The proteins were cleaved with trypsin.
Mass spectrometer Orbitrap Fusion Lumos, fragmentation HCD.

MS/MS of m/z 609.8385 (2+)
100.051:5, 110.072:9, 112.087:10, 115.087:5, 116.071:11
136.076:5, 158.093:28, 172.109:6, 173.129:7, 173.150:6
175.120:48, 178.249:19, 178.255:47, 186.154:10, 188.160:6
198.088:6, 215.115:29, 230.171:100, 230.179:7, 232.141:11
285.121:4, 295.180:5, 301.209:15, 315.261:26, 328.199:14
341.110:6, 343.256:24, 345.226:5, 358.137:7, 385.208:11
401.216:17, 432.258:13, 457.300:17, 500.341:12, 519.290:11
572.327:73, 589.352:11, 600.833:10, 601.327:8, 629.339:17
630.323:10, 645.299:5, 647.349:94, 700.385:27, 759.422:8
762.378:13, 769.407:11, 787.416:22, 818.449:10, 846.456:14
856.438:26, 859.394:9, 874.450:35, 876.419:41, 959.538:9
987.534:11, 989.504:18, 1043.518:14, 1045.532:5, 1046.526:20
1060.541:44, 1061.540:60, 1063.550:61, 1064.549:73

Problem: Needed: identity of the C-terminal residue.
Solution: It is arginine (R).

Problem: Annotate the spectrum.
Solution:
m/z 175.120: y1 +R
m/z 232.141: y2 +G
m/z 345.226: y3 +I
m/z 432.258: y4 +S
m/z 519.290: y5 +S
m/z 647.349: y6 +Q
m/z 762.378: y7 +D
m/z 876.419: y8 +N
m/z 343.256: b1 +[TMT6plex]-I
m/z 457.300: b2 +N
m/z 572.327: b3 +D
m/z 700.385: b4 +Q
m/z 787.416: b5 +S
m/z 874.450: b6 +S
m/z 987.534: b7 +I
m/z 158.093: y1-NH3
m/z 215.115: y2-NH3
m/z 328.199: y3-NH3
m/z 629.339: y6-H2O
m/z 630.323: y6-NH3
m/z 859.394: y8-NH3
m/z 769.407: b5-H2O
m/z 856.438: b6-H2O
m/z 315.261: a1
m/z 759.422: a5
m/z 846.456: a6
m/z 959.538: a7
m/z 600.833: prec-H2O++
m/z 601.327: prec-NH3++
m/z 358.137: int(NDQ)
m/z 112.087: immonium R-NH3
m/z 230.171: whole tag

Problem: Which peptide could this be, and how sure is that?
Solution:
#1 [TMT6plex]-INDQSSIGR (confidence 99%)

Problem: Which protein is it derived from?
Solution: Cobalt transport protein (Dhaf_3887, B8FSB5), residues 187 to 195.

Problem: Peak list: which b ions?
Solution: b1, b2, b3, b4, b5, b6 and b7.